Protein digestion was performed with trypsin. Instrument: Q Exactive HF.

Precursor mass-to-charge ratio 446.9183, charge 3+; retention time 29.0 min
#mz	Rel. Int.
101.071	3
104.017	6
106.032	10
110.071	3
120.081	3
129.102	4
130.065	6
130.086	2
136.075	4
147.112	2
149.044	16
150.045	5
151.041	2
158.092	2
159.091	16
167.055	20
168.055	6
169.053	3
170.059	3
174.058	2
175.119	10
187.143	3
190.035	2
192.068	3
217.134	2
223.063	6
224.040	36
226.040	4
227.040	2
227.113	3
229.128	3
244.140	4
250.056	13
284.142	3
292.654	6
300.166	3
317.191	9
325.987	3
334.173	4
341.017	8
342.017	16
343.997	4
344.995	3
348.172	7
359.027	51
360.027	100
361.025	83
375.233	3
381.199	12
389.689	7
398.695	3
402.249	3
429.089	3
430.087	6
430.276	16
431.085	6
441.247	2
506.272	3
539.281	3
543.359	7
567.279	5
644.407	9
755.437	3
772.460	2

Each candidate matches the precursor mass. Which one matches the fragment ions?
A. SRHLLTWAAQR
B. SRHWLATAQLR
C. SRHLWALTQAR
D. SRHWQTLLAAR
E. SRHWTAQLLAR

D

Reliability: very strong, 99%
Peak labels:
ion	m/z
y1	175.12
y3	317.19
y4	430.28
y5	543.36
y6	644.41
y7	772.46
b2	244.14
b3	381.20
b4	567.28
b4++	284.14
b5++	348.17
b6++	398.70
y1-NH3	158.09
y2-NH3	229.13
y3-NH3	300.17
y7-NH3	755.44
b2-NH3	227.11
b6-H2O++	389.69
a4	539.28
Q immonium	101.07
H immonium	110.07
W immonium	159.09